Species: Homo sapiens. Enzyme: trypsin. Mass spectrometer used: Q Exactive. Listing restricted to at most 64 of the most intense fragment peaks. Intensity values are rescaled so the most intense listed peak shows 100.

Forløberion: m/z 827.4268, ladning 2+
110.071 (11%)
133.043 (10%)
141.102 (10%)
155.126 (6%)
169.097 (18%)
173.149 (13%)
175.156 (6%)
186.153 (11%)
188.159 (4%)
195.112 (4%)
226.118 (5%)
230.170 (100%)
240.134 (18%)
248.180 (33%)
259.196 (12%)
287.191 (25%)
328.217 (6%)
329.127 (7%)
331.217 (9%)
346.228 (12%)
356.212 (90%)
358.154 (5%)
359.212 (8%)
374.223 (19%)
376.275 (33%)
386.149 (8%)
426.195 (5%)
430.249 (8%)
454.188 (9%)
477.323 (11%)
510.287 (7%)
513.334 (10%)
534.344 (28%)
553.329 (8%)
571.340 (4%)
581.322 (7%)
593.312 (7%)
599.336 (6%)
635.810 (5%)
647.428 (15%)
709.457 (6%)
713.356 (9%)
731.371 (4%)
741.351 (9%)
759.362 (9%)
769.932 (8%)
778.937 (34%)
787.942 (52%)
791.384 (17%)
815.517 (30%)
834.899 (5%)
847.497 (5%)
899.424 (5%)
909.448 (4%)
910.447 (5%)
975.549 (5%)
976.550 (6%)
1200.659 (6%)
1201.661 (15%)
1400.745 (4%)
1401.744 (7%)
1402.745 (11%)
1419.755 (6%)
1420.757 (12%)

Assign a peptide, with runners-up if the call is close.
* [TMT6plex]-GS[Phospho]PGAC[Carbamidomethyl]PALGTK[TMT6plex], probability 99%

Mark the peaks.
133.04: immonium C(cam), 226.12: internal-PGA, 230.17: whole tag, 259.20: a1, 287.19: b1, 329.13: internal-AC[Carbamidomethyl]P, 356.21: b2-H3PO4, 376.28: y1, 386.15: internal-PGAC[Carbamidomethyl], 426.20: a2, 454.19: b2, 477.32: y2, 510.29: b4-H3PO4, 534.34: y3, 581.32: b5-H3PO4, 647.43: y4, 741.35: b6-H3PO4, 815.52: y6, 909.45: b8-H3PO4, 975.55: y7, 1200.66: y10